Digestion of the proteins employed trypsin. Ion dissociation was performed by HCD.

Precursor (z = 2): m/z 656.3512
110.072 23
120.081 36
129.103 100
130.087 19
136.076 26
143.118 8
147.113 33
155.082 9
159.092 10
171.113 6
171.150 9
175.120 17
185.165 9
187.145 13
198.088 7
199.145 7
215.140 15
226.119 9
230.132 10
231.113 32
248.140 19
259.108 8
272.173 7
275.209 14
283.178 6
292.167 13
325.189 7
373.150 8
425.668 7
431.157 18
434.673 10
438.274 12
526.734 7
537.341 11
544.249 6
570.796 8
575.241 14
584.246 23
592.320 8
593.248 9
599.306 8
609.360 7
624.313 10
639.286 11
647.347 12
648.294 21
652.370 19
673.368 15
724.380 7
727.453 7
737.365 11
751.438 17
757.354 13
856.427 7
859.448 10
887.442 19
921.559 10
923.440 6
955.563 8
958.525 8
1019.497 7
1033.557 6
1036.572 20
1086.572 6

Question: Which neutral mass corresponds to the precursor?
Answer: (m/z − 1.00728) × 2 = 1310.688 Da.

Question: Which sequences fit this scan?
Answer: QFN[Deamidated]GLVDVYKK
Chance of being right: 0.98

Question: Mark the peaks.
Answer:
129.103	y1-H2O
120.081	imm(F)
147.113	y1
136.076	imm(Y)
1036.572	y9
130.087	y1-NH3
248.140	a2
652.370	y5
431.157	b4-NH3
751.438	y6
275.209	y2
757.354	b7-H2O
438.274	y3
647.347	precursor-H2O++
537.341	y4
592.320	y10++
259.108	b2-NH3
373.150	b3-H2O
856.427	b8-H2O
1019.497	b9-H2O

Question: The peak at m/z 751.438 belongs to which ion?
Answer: At m/z 751.438: y6, corresponding to the last 6 residues (VDVYKK), charge 1+.

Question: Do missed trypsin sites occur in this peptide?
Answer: Number missed: 1, directly after K10.

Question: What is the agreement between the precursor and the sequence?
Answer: The calculated m/z is 656.3508, so the error is +0.6 ppm.